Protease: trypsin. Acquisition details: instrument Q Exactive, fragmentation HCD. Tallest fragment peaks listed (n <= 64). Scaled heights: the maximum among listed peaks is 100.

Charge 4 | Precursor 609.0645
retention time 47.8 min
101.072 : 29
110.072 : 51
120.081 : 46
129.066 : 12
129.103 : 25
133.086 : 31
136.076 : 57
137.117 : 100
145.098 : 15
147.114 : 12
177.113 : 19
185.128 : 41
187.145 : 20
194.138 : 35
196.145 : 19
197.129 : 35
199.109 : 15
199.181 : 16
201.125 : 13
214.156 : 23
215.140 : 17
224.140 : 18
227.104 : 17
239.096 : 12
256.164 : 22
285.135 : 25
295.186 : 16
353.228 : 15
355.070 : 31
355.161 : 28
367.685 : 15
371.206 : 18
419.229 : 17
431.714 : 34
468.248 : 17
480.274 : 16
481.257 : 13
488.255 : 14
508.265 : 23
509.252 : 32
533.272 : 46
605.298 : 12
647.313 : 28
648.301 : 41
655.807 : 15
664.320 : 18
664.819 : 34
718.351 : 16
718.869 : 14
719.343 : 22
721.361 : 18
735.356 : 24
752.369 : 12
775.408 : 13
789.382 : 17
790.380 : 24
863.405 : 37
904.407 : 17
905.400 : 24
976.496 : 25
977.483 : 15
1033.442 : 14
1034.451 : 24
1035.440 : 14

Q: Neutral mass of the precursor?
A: 2432.229 Da = 4 × (m/z − 1.00728).

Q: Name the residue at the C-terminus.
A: Arginine, symbol R.

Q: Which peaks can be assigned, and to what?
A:
  185.128 y1 +R[+10.0083]
  256.164 y2 +A
  419.229 y3 +Y
  533.272 y4 +N
  647.313 y5 +N
  718.351 y6 +A
  789.382 y7 +A
  904.407 y8 +D
  1033.442 y9 +E
  664.320 y12²⁺ +TGK[+8.0142]
  752.369 b6
  655.807 y12-NH3²⁺
  224.140 b2-H2O
  371.206 b3-H2O
  508.265 b4-H2O
  509.252 b4-NH3
  735.356 b6-NH3
  367.685 b6-H2O²⁺
  863.405 b7-NH3
  431.714 b7-H2O²⁺
  976.496 b8-NH3
  488.255 b8-H2O²⁺
  101.072 a1
  214.156 a2
  187.145 internal-IT-CO
  194.138 internal-GK[+8.0142]
  197.129 internal-IT-H2O
  199.109 internal-PE-CO
  215.140 internal-IT
  227.104 internal-PE
  285.135 internal-FH
  295.186 internal-TGK[+8.0142]
  355.161 internal-PEQ
  468.248 internal-PEQL
  110.072 imm H
  120.081 imm F
  136.076 imm Y

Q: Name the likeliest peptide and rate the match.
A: QLFHPEQLITGK[+8.0142]EDAANNYAR[+10.0083] (0.99)

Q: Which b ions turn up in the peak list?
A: b6.